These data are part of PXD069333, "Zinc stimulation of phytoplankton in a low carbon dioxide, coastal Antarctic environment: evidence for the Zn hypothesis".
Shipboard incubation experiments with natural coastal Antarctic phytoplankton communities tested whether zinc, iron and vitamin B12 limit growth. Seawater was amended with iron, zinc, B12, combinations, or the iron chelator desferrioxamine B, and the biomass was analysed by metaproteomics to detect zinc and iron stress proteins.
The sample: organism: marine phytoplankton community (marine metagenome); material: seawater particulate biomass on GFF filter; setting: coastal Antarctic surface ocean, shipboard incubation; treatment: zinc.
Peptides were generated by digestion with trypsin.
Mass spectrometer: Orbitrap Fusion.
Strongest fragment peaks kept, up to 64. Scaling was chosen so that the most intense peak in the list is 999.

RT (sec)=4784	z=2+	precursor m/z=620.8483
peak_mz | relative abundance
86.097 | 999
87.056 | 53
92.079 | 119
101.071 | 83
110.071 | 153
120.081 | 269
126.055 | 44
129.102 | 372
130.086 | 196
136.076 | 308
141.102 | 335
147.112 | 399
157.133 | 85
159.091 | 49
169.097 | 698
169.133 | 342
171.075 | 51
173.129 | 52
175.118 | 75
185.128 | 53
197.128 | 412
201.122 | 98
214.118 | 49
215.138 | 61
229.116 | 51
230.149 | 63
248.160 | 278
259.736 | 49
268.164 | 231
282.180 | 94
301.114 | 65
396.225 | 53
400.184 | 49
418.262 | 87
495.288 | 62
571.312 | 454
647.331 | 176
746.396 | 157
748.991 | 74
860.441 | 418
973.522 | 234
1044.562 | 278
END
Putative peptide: VPAINVNDAVTK (prob. 99%)
Formula: C54H93N15O18; Explained intensity: 83%; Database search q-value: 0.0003; Precursor neutral mass: 1239.682 Da; Residues whose order the peaks leave open: N7-D8, A9-V10
Peak labels: [(86.097, "immonium L/I"), (87.056, "immonium N"), (129.102, "y1-H2O"), (130.086, "y1-NH3"), (141.102, "int(PA-CO)"), (147.112, "y1"), (157.133, "int(AI-CO)"), (169.097, "int(PA)"), (169.133, "a2"), (173.129, "int(VT-CO)"), (185.128, "int(AI)"), (197.128, "b2"), (201.122, "int(VT)"), (214.118, "int(NV)"), (230.149, "y2-H2O"), (248.160, "y2"), (268.164, "b3"), (282.180, "int(PAI)"), (301.114, "int(NDA)"), (396.225, "int(PAIN)"), (418.262, "y4"), (495.288, "b5"), (571.312, "y11++"), (647.331, "y6"), (746.396, "y7"), (860.441, "y8"), (973.522, "y9"), (1044.562, "y10")]